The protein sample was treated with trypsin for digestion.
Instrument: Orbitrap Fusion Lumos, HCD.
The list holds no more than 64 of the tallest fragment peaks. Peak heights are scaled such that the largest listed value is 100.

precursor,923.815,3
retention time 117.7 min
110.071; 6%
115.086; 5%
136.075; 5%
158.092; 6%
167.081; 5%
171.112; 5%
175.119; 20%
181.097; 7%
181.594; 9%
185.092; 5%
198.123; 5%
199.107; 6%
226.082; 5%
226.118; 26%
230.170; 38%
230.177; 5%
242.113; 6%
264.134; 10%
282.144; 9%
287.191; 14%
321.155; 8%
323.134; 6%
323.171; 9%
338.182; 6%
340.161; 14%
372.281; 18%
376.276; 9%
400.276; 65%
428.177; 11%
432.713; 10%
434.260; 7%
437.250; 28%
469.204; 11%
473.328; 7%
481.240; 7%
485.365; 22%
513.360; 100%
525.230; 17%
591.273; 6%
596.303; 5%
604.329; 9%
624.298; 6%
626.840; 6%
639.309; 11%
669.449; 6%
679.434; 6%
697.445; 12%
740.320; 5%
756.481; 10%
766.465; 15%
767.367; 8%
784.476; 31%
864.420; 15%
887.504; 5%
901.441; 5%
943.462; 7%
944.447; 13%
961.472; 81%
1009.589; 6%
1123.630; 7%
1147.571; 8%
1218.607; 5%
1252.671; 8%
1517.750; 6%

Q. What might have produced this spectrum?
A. (+229.16)-GLIPSSPQNEPTTASVPPQSDVYR (prob. 0.99)

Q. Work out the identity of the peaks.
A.
| m/z | ion |
|---|---|
| 136.075 | imm Y |
| 158.092 | y1-NH3 |
| 167.081 | internal PS-H2O |
| 171.112 | internal PT-CO |
| 175.119 | y1 |
| 181.097 | internal PT-H2O |
| 185.092 | internal PS |
| 198.123 | internal PQ-CO |
| 199.107 | internal PT |
| 226.118 | internal PQ |
| 230.170 | cleaved tag |
| 287.191 | b1 |
| 321.155 | y2-NH3 |
| 323.171 | internal PPQ |
| 338.182 | y2 |
| 340.161 | internal PQN |
| 372.281 | a2 |
| 400.276 | b2 |
| 428.177 | internal PQSD |
| 432.713 | y7^2 |
| 437.250 | y3 |
| 469.204 | internal PQNE |
| 481.240 | y8^2 |
| 485.365 | a3 |
| 513.360 | b3 |
| 525.230 | internal PPQSD |
| 624.298 | internal PPQSDV |
| 639.309 | y5 |
| 669.449 | a5 |
| 679.434 | b5-H2O |
| 697.445 | b5 |
| 756.481 | a6 |
| 766.465 | b6-H2O |
| 767.367 | y6 |
| 784.476 | b6 |
| 864.420 | y7 |
| 943.462 | y8-H2O |
| 944.447 | y8-NH3 |
| 961.472 | y8 |
| 1009.589 | b8 |
| 1123.630 | b9 |
| 1147.571 | y10 |
| 1218.607 | y11 |
| 1252.671 | b10 |
| 1517.750 | y14 |

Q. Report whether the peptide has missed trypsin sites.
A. Zero missed sites.

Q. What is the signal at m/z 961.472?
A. The peak at m/z 961.472 comes from y8, that is, the last 8 residues (PPQSDVYR), charge 1+.

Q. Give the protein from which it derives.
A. PDZ and LIM domain protein 3 (D3GGD0), residues 165 to 188 (shared; other genes: 2).